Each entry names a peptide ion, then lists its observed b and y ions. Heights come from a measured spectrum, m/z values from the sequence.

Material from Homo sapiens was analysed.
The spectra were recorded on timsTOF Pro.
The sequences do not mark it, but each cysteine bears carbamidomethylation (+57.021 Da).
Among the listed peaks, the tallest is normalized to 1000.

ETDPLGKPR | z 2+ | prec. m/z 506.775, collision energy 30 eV
272.1717:671 = y2
457.2881:806 = y4
570.3722:648 = y5
667.4250:1000 = y6
782.4519:296 = y7
883.4996:241 = y8

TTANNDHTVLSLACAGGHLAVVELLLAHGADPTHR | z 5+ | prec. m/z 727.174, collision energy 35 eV
203.1026:791 = b2
510.2783:868 = y4
537.7756:946 = y10^2+
625.3052:651 = y5
650.8597:837 = y12^2+
696.3423:706 = y6
715.3810:698 = y13^2+
753.3638:868 = y7
849.9680:969 = y16^2+
890.4227:209 = y8
906.5099:682 = y17^2+
954.4276:527 = b9
961.4598:70 = y9
975.0394:744 = y18^2+
1032.0609:1000 = y20^2+
1067.5116:612 = b10
1067.5795:954 = y21^2+
1154.5437:907 = b11
1183.1133:419 = y23^2+
1338.6648:450 = b13

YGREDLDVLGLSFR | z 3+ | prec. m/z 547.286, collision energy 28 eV
409.2194:483 = y3
425.1905:872 = b7^2+
522.3035:281 = y4
579.3250:286 = y5
621.2627:877 = b5
692.4090:217 = y6
734.3468:473 = b6
791.4774:689 = y7
849.3737:1000 = b7
906.5043:236 = y8
948.4421:773 = b8
1118.5476:448 = b10

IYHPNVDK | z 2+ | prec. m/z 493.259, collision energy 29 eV
277.1547:335 = b2
361.2082:333 = y3
414.2136:244 = b3
475.2511:164 = y4
572.3038:1000 = y5
625.3093:290 = b5
709.3628:214 = y6
724.3777:128 = b6
839.4046:176 = b7
872.4261:232 = y7